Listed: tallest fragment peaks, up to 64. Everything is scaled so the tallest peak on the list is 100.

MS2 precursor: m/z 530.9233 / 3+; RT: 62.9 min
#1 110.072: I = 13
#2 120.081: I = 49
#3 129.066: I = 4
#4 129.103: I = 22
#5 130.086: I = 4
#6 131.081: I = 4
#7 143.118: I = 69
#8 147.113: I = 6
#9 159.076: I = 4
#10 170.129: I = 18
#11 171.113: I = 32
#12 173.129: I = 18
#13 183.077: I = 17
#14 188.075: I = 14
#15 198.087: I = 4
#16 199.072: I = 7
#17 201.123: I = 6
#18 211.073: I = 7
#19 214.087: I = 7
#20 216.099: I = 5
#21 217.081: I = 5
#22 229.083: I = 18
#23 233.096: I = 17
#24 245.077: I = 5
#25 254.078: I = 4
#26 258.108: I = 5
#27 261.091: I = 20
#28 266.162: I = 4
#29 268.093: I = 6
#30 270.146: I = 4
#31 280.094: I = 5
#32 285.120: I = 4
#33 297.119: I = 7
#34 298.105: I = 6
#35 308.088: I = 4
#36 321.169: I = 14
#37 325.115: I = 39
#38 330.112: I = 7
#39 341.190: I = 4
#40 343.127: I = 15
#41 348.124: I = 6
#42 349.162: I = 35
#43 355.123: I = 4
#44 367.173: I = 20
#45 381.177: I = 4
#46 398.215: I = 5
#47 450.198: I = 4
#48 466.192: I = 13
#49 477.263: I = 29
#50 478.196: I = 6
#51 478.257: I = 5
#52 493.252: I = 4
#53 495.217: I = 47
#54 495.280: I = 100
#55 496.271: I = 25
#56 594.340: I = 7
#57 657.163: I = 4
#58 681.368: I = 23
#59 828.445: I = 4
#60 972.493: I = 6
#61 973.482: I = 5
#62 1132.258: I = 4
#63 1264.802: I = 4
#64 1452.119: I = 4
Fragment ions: 147.113 y1; 341.190 y3; 398.215 y4; 594.340 y6; 681.368 y7; 828.445 y8; 972.493 y10; 261.091 b2; 348.124 b3; 129.103 y1-H2O; 130.086 y1-NH3; 266.162 y2-H2O; 330.112 b3-H2O; 233.096 a2; 110.072 Imm-H; 120.081 Imm-F
Possible peptides:
* MESISAGSFSVPGGHK (0.99)
Formula: C68H107N19O23S | Error: -1.7 ppm | Protein: Guanylate-binding protein 6 (GBP6, Q6ZN66) | Residues: 418-433 | Organism: Homo sapiens | Order not fixed by the main ion series: M1-E2, I4-A6, G7-S8, V11-P12, G14-H15

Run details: Sample source (organism): Homo sapiens. For these spectra the fragmentation method was HCD.